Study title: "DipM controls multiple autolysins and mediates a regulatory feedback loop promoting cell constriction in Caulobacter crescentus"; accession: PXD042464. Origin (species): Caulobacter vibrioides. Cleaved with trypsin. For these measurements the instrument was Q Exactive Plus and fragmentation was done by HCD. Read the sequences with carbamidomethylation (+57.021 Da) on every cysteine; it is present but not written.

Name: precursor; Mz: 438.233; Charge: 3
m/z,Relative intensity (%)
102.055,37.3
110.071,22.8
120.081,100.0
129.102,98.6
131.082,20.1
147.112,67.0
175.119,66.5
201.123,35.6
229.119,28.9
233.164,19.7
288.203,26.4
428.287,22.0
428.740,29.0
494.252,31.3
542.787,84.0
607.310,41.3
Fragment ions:
- Imm-E, 102.055
- y1, 175.119
- a2, 201.123
- b2, 229.119
- y2, 288.203
- y7++, 428.740
- y9++, 542.787
- y10++, 607.310
Best candidate: VEVERGPEEIR [99%]
Chemical formula: C55H93N17O20 | Matched intensity: 48% | Cleavages seen: 5 of 10 | Stretches of unproven order: V3-E4, R5-E9